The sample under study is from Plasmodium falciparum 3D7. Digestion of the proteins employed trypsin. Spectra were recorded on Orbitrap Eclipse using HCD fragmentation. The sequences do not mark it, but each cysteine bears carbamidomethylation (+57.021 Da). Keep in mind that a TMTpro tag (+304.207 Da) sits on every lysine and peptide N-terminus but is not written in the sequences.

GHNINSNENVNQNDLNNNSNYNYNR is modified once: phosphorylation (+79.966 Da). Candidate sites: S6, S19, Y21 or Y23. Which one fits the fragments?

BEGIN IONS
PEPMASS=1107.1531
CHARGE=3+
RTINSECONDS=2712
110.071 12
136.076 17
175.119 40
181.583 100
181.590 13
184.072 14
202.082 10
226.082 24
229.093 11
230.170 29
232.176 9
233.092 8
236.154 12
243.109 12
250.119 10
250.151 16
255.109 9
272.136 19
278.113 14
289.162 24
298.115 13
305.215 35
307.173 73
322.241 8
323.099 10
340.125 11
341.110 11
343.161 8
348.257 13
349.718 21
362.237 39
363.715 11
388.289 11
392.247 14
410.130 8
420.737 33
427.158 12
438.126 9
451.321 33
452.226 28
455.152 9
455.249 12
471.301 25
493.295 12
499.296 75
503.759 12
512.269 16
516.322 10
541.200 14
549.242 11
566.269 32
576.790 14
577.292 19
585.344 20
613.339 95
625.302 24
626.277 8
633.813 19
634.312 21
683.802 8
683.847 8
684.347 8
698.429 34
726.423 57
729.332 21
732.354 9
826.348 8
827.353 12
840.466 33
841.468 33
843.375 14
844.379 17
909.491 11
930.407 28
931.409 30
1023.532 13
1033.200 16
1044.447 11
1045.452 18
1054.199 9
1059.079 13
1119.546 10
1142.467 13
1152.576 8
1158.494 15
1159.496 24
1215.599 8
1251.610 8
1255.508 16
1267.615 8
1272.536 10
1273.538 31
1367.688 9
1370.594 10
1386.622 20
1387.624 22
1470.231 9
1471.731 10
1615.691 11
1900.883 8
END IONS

When tested against y7+ at 930.407, y8+ at 1044.447 and y9+ at 1158.494, the placement at S6 holds and the placement at S19 does not. The assignment to S6 agrees with y5+ at 729.332, y7+ at 930.407 and y9+ at 1158.494, while the assignment to Y21 does not. The fragment evidence, y3+ at 452.226, y4+ at 566.269 and y7+ at 930.407, agrees with S6 but not with Y23. Localized to S6: GHNINS[+79.9663]NENVNQNDLNNNSNYNYNR.

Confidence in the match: 0.99
Peak assignments: 110.071: immonium H, 136.076: immonium Y, 175.119: y1+, 184.072: NS-H2O internal, 202.082: NS internal, 229.093: NN internal, 243.109: NQ internal, 250.119: NY-CO internal, 250.151: b2++, 272.136: y2-NH3+, 278.113: NY internal, 289.162: y2+, 305.215: cleaved tag, 307.173: b3++, 343.161: ENV internal, 362.237: b1+, 363.715: b4++, 420.737: b5++, 452.226: y3+, 455.249: b6-H3PO4++, 471.301: a2+, 499.296: b2+, 512.269: b7-H3PO4++, 549.242: y4-NH3+, 566.269: y4+, 576.790: b8-H3PO4++, 577.292: b8-H3PO4++ iso1, 585.344: a3+, 613.339: b3+, 633.813: b9-H3PO4++, 634.312: b9-H3PO4++ iso1, 698.429: a4+, 726.423: b4+, 729.332: y5+, 826.348: y6-NH3+, 840.466: b5+, 841.468: b5+ iso1, 843.375: y6+, 844.379: b12-H2O++, 909.491: b6-H3PO4+, 930.407: y7+, 931.409: y7+ iso1, 1023.532: b7-H3PO4+, 1044.447: y8+, 1152.576: b8-H3PO4+, 1158.494: y9+, 1255.508: y10-NH3+, 1272.536: y10+